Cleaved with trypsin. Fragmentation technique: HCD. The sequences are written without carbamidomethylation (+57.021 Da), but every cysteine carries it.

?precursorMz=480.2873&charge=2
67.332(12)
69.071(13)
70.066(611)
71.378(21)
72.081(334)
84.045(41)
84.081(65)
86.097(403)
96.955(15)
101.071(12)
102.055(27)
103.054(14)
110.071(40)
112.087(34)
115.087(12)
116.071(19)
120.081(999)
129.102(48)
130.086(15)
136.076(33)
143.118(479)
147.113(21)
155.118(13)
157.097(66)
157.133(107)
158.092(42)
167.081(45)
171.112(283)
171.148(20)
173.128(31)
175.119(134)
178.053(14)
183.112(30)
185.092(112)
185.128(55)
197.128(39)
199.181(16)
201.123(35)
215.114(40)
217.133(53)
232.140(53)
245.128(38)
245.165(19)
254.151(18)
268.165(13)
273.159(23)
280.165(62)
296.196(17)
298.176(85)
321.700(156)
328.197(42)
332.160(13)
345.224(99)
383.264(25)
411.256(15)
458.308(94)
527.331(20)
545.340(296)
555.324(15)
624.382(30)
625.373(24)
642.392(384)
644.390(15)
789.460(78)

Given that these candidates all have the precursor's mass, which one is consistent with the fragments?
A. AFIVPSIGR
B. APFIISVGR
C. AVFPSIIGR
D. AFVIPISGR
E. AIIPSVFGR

AVFPSIIGR, labeled C.

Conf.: confident
Fragment matches: 120.081 imm. F; 70.066 imm. P; 143.118 a(2); 86.097 imm. L/I; 642.392 y(6); 72.081 imm. V; 545.340 y(5); 171.112 b(2); 321.700 y(6)^2; 175.119 y(1); 185.092 int(PS); 345.224 y(3); 458.308 y(4); 298.176 int(PSI); 789.460 y(7); 157.097 int(PS-CO); 280.165 int(PSI-H2O); 217.133 int(FP-CO); 232.140 y(2); 167.081 int(PS-H2O); 328.197 y(3)-NH3; 158.092 y(1)-NH3; 215.114 y(2)-NH3; 245.128 int(FP); 201.123 int(SI); 112.087 imm. R-NH3; 173.128 int(SI-CO); 624.382 y(6)-H2O; 183.112 int(SI-H2O); 527.331 y(5)-H2O; 411.256 int(PSII); 332.160 int(FPS)